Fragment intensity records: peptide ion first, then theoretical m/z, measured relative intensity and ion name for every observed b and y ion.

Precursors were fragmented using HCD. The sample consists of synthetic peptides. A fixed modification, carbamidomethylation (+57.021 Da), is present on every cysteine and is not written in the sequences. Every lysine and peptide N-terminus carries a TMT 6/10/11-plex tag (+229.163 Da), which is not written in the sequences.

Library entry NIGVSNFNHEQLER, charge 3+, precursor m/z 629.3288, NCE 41
175.119:55% y1;
304.162:7% y2;
344.213:59% b1;
406.206:10% y6++;
417.246:11% y3;
457.297:32% b2;
514.319:100% b3;
545.304:35% y4;
613.387:48% b4;
637.300:3% y10++;
674.347:46% y5;
700.419:27% b5;
811.406:25% y6;
814.462:35% b6;
925.449:14% y7;
961.530:6% b7;
1072.517:4% y8;
1075.573:9% b8;
1186.560:3% y9;
1273.592:4% y10

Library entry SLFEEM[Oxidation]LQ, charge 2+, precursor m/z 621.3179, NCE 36
147.076:39% y1;
260.160:14% y2;
317.202:8% b1;
430.286:26% b2;
577.355:44% b3;
706.397:55% b4;
835.440:100% b5;
982.475:29% b6;
1095.559:2% b7

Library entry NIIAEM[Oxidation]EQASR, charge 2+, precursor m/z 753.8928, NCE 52
175.119:36% y1;
262.151:8% y2;
333.188:5% y3;
344.213:100% b1;
457.297:54% b2;
461.247:10% y4;
570.381:30% b3;
590.289:4% y5;
641.418:20% b4;
770.461:10% b5

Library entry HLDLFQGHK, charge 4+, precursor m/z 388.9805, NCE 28
184.118:18% b1++;
240.660:4% b2++;
257.171:27% y2++;
282.499:1% y5+++;
285.682:15% y3++;
298.174:71% b3++;
349.711:13% y4++;
354.716:18% b4++;
367.229:100% b1;
376.276:57% y1;
393.215:4% b8+++;
396.231:2% y8+++;
423.245:40% y5++;
428.250:5% b5++;
479.787:35% y6++;
492.279:3% b6++;
513.335:16% y2;
520.790:5% b7++;
537.301:46% y7++;
570.356:29% y3;
593.843:4% y8++;
595.340:24% b3;
698.415:5% y4;
708.424:11% b4;
845.483:2% y5;
855.493:5% b5

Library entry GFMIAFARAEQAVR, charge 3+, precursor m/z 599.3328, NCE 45
175.119:100% y1;
274.187:8% y2;
287.192:20% b1;
345.224:8% y3;
415.236:2% y7++;
434.260:67% b2;
450.754:3% y8++;
473.283:23% y4;
524.288:3% y9++;
559.807:4% y10++;
562.318:6% b8++;
565.301:86% b3;
597.836:1% b9++;
602.326:9% y5;
616.349:3% y11++;
662.358:17% b10++;
673.363:21% y6;
678.385:35% b4;
681.869:2% y12++;
726.387:15% b11++;
749.422:28% b5;
755.403:2% y13++;
761.906:3% b12++;
896.490:5% b6;
967.527:2% b7

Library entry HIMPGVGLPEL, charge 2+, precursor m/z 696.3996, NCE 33
261.145:6% y2;
358.197:100% y3;
367.229:12% b1;
383.218:10% b5++;
432.752:7% b6++;
461.263:30% b7++;
471.281:2% y4;
480.313:22% b2;
517.805:9% b8++;
611.354:53% b3;
765.428:6% b5;
781.445:2% y8;
864.496:8% b6;
921.518:26% b7;
1034.602:34% b8